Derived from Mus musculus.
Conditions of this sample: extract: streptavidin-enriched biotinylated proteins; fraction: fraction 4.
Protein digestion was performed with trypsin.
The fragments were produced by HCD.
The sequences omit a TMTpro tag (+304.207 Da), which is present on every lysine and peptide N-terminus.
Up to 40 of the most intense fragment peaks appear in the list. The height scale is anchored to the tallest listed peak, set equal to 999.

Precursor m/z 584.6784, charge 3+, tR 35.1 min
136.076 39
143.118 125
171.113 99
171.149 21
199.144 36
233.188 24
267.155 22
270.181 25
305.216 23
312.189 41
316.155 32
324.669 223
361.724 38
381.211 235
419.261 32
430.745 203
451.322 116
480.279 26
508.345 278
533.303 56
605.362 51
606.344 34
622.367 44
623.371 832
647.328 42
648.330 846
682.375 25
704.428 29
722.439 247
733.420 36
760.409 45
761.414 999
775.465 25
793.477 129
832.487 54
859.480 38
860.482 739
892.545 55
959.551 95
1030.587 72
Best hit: NNDLVVAVN(deam)GK
Confidence in the match: confident, 99%
Other contenders: none
Mods: deamidation on N9
Molecular formula: C64[13C]14H132N16[15N]4O24
Precursor mass error: +3.4 ppm
Share of listed intensity explained: 83%
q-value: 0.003
Protein match: Na(+)/H(+) exchange regulatory cofactor NHE-RF3 (Pdzk1, Q9JIL4)
Protein's organism: Mus musculus
What each peak is:
136.076 39 ?
143.118 125 int. VA-CO
171.113 99 int. VA
171.149 21 int. VV-CO
199.144 36 int. VV
233.188 24 ?
267.155 22 ?
270.181 25 int. VVA
305.216 23 tag ion
312.189 41 y3 2+
316.155 32 ?
324.669 223 ?
361.724 38 y4 2+
381.211 235 ?
419.261 32 b1
430.745 203 ?
451.322 116 y1
480.279 26 ?
508.345 278 y2
533.303 56 b2
605.362 51 y3-H2O
606.344 34 y3-NH3
622.367 44 ?
623.371 832 y3
647.328 42 ?
648.330 846 b3
682.375 25 ?
704.428 29 y4-H2O
722.439 247 y4
733.420 36 a4
760.409 45 ?
761.414 999 b4
775.465 25 ?
793.477 129 y5
832.487 54 a5
859.480 38 ?
860.482 739 b5
892.545 55 y6
959.551 95 b6
1030.587 72 b7